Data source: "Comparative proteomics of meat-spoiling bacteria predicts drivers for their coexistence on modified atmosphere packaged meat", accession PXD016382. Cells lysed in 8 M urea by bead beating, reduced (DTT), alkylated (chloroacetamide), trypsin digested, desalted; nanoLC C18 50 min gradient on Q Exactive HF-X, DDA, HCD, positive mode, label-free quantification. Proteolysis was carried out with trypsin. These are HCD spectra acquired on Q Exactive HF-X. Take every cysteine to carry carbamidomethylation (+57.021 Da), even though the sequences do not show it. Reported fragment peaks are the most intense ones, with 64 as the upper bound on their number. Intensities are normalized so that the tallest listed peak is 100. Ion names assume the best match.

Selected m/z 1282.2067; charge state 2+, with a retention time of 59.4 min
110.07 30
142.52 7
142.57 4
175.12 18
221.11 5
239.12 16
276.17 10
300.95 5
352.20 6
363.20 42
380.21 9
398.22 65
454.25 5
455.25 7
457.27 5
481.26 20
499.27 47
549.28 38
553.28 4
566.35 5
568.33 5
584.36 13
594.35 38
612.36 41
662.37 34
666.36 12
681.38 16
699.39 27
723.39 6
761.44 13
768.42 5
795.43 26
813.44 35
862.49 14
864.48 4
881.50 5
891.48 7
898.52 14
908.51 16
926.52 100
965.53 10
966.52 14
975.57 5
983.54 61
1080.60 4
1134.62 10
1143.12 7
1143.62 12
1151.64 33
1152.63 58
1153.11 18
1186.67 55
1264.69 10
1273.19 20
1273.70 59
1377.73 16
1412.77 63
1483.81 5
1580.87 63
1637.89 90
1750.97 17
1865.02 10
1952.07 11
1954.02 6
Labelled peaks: y1 at 175.12, y2 at 276.17, y3 at 363.20, y4 at 549.28, y5 at 662.37, y6 at 761.44, y7 at 862.49, y8 at 975.57, y10 at 1186.67, y12 at 1412.77, y13 at 1483.81, y14 at 1580.87, y15 at 1637.89, y16 at 1750.97, y17 at 1865.02, b3 at 398.22, b4 at 499.27, b5 at 612.36, b6 at 699.39, b7 at 813.44, b8 at 926.52, b9 at 983.54, b10 at 1080.60, b11 at 1151.64, b13 at 1377.73, y21-H2O++ at 1143.12, y21-NH3++ at 1143.62, b3-H2O at 380.21, b4-H2O at 481.26, b5-H2O at 594.35, b6-H2O at 681.38, b7-H2O at 795.43, b8-H2O at 908.51, b9-H2O at 965.53, b9-NH3 at 966.52, b11-NH3 at 1134.62, a5 at 584.36, a8 at 898.52, precursor-H2O++ at 1273.19, precursor-NH3++ at 1273.70, int. HT-H2O at 221.11, int. HT at 239.12, int. LHT at 352.20, imm. H at 110.07
Possible sequences:
1. FLHTLSNLGPAPEPNLTVLWSTR: 0.99
Formula: C118H183N31O33 | Error: +15.4 ppm | Matched intensity: 87% | Bonds covered: 18 of 22 | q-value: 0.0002 | Measured neutral mass: 2562.399 Da | Order not shown by the fragments: F1-H3, P12-E13, P14-N15